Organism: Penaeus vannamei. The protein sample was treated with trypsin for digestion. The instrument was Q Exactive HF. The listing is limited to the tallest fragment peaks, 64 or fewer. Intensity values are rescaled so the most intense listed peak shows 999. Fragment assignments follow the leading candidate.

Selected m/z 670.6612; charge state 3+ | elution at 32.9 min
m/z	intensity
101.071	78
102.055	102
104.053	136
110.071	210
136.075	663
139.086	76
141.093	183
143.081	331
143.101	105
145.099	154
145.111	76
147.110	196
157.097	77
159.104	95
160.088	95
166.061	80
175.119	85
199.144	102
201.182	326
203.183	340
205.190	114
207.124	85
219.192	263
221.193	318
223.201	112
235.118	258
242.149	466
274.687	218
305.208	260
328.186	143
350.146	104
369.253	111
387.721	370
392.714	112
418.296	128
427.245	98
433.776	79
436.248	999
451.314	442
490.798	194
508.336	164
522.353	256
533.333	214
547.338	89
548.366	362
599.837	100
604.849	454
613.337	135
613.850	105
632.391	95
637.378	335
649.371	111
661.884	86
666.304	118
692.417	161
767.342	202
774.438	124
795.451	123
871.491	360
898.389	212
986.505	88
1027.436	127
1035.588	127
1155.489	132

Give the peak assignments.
[(101.07, "immonium Q"), (102.06, "immonium E"), (104.05, "immonium M"), (136.08, "immonium Y"), (274.69, "y2^2+"), (305.21, "tag ion"), (436.25, "b1"), (451.31, "y1"), (548.37, "y2"), (666.30, "b3"), (692.42, "y4"), (767.34, "b4"), (898.39, "b5"), (1027.44, "b6"), (1155.49, "b7")]

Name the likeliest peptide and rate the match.
(+304.21)-MDDTMEQYGSPK(+304.21)
Reliability: 0.99
Runners-up: none close